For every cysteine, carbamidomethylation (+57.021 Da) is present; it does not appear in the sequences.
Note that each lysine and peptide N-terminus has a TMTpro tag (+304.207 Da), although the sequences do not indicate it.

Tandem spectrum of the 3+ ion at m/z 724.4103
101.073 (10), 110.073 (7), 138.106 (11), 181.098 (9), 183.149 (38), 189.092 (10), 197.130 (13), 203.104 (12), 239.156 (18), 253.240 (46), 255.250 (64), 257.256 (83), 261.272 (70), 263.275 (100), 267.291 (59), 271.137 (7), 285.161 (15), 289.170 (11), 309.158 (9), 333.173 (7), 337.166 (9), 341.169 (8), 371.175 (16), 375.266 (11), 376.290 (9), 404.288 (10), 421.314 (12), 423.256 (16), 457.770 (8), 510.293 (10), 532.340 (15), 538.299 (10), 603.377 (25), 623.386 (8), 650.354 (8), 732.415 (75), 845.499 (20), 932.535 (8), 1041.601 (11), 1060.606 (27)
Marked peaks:
376.29: a1
404.29: b1
532.34: b2
603.38: b3
732.42: b4
845.50: b5
932.54: b6
1060.61: b7
ID: VQAELSQPLAAGGAISELL
Confidence: probable, 90%
Modifications: only the fixed ones
Explained intensity: 21%
Cleavages seen: 7 of 18
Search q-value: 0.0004
Protein match: Retinoblastoma-binding protein 5 (Rbbp5, G3HAX2)
Taxon: Cricetulus griseus
Neutral mass: 2170.209 Da

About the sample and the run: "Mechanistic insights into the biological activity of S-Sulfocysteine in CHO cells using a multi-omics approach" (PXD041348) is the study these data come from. The material is from Cricetulus griseus. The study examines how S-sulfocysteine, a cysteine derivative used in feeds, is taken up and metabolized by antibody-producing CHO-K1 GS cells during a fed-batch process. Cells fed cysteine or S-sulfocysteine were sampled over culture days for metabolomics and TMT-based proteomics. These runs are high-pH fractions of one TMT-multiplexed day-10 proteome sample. Recorded for this sample: run type: fraction series; strain: CHO-K1 GS; material: cells; extract: tryptic peptides, high pH reversed-phase fraction; fraction: fraction 2. Proteolytic enzyme: trypsin. Instrument = timsTOF Pro.